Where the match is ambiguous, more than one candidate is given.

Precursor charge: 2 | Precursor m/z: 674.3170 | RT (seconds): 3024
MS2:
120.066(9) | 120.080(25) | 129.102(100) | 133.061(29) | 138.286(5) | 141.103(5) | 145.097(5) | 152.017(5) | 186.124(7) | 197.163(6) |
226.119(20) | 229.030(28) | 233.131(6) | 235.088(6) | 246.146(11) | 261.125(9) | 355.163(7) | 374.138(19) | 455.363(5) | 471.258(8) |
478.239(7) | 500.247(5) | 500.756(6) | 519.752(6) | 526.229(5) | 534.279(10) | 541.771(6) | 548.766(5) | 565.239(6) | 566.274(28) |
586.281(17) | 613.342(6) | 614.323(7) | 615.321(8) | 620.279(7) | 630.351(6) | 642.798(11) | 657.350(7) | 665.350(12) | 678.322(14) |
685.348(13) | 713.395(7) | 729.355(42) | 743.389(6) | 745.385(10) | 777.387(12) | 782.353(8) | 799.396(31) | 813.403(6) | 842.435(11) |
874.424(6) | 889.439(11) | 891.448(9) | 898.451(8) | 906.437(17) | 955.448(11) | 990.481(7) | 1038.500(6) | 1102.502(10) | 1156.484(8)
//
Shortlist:
- KPM[Oxidation]EINPEM[Oxidation]LN - 0.99
Modifications: oxidation on M3 and oxidation on M9 | Cleavages seen: 5 of 10 | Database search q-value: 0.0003 | Protein match: Ubiquitin carboxyl-terminal hydrolase isozyme L1 (UCHL1, P09936) | Species: Homo sapiens
Ions assigned: b6 (729.355) | y1 (133.061) | b8 (955.448) | y2 (246.146) | b9 (1102.502) | b5 (615.321) | b8 2+ (478.239) | b9-CH4SO (1038.500)
Apparently also in the isolation window: KAAAEDVNVTFEDQQKIN (3+, m/z 674.00): b5 (471.258) | y6 (745.385) | b8 (799.396) | y7 (874.424)

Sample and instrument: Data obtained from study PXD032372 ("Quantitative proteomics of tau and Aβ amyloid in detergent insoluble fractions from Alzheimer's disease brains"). Sample organism: Homo sapiens. The sample: material: frontal cortex; clinical group: Alzheimer's disease. enzyme=Lys-N. The spectra come from Orbitrap Eclipse, and fragmentation was by HCD.